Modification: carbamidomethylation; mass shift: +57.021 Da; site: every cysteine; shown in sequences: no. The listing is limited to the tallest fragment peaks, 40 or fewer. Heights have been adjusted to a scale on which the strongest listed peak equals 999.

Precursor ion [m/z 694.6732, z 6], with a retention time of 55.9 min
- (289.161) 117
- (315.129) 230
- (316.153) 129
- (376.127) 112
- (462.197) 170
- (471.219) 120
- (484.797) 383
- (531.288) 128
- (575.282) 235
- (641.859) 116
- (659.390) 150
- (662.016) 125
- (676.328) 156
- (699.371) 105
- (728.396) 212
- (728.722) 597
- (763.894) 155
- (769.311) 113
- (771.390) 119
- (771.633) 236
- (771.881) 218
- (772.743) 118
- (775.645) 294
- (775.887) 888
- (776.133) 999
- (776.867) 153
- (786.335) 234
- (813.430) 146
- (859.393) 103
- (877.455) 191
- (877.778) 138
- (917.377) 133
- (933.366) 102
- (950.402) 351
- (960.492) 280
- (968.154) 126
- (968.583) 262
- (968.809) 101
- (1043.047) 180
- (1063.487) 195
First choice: NAEFLTCNIPTSNASNNMVTTEKVEN(deam)GQEPVIKLENR
Certainty: 98%
PTMs: deamidation on N26
Elemental formula: C174H284N50O64S2
Monoisotopic mass: 4161.9947 Da
Explained intensity: 47%
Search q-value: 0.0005
From protein: Double-stranded RNA-specific adenosine deaminase (ADAR, P55265)
Organism: Homo sapiens
Assigned peaks: y2 (289.161), y4 (531.288), y5 (659.390), y8 (968.583), y8++ (484.797), y11++ (641.859), y12++ (699.371), y13++ (763.894), y14++ (813.430), y17+++ (662.016), y18++ (1043.047), y19+++ (728.722), y26+++ (968.154), b3 (315.129), b4 (462.197), b5 (575.282), b6 (676.328), b8 (950.402), b9 (1063.487), TCN internal (376.127), PTSNA internal (471.219)

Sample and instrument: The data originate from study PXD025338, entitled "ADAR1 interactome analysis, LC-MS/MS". The biological material was derived from Homo sapiens. Recorded for this sample: strain: HEK-293T; material: cells. Cleaved with trypsin. Spectra from Q Exactive, fragmentation method HCD.